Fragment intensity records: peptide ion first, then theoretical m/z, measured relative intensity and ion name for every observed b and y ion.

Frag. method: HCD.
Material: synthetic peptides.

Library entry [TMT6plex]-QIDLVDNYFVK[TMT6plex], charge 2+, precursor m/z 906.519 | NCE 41
358.229:71.0 [b1]
376.276:48.0 [y1]
471.313:17.0 [b2]
475.344:22.0 [y2]
586.340:100.0 [b3]
622.413:16.0 [y3]
699.424:29.0 [b4]
785.476:6.0 [y4]
798.492:11.0 [b5]
899.519:9.0 [y5]
913.519:20.0 [b6]
1014.546:4.0 [y6]
1027.562:12.0 [b7]
1113.614:2.0 [y7]
1190.625:4.0 [b8]
1226.698:2.0 [y8]
1337.694:1.0 [b9]
1341.725:1.0 [y9]

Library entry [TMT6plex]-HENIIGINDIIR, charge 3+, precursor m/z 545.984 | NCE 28
175.119:4.0 [y1]
248.639:3.0 [b2++]
288.203:3.0 [y2]
305.661:90.0 [b3++]
362.203:82.0 [b4++]
367.229:5.0 [b1]
372.224:2.0 [y6++]
401.287:7.0 [y3]
418.745:7.0 [b5++]
447.256:16.0 [b6++]
457.277:7.0 [y8++]
496.272:5.0 [b2]
516.314:7.0 [y4]
610.315:33.0 [b3]
618.333:1.0 [b9++]
630.357:27.0 [y5]
723.399:42.0 [b4]
743.441:10.0 [y6]
800.462:100.0 [y7]
836.483:5.0 [b5]
893.504:7.0 [b6]
913.547:26.0 [y8]
1026.631:1.0 [y9]

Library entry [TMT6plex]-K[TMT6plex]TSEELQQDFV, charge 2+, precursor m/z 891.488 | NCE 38
118.086:2.0 [y1]
265.155:9.0 [y2]
517.300:100.0 [b5++]
573.842:40.0 [b6++]
587.428:17.0 [b1]
637.871:44.0 [b7++]
688.476:3.0 [b2]
701.901:12.0 [b8++]
759.414:46.0 [b9++]
775.508:4.0 [b3]
832.948:1.0 [b10++]
904.550:12.0 [b4]
1033.593:27.0 [b5]
1146.677:12.0 [b6]
1274.736:7.0 [b7]
1517.821:1.0 [b9]

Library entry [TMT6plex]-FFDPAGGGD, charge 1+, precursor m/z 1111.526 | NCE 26
377.239:5.0 [b1]
473.199:6.0 [y6]
524.307:7.0 [b2]
588.226:1.0 [y7]
639.334:100.0 [b3]
735.294:1.0 [y8]
736.387:2.0 [b4]
807.424:9.0 [b5]
864.445:5.0 [b6]
921.467:5.0 [b7]
978.488:5.0 [b8]

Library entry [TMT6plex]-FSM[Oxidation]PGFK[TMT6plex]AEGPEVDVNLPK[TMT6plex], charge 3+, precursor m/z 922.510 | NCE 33
376.276:10.0 [y1]
377.239:10.0 [b1]
464.271:12.0 [b2]
473.328:100.0 [y2]
586.413:9.0 [y3]
611.306:5.0 [b3]
635.357:2.0 [b7++]
670.875:2.0 [b8++]
700.456:11.0 [y4]
735.397:6.0 [b9++]
763.908:1.0 [b10++]
799.524:15.0 [y5]
876.955:3.0 [b12++]
914.551:9.0 [y6]
927.540:2.0 [y13++]
984.003:7.0 [b14++]
1013.619:5.0 [y7]
1029.585:2.0 [y15++]
1033.537:1.0 [b15++]
1078.112:12.0 [y16++]
1090.559:4.0 [b16++]
1147.101:5.0 [b17++]
1195.627:2.0 [b18++]
1239.715:4.0 [y9]
1269.707:2.0 [b7]
1296.736:10.0 [y10]
1425.779:2.0 [y11]
1496.816:2.0 [y12]
1526.808:2.0 [b10]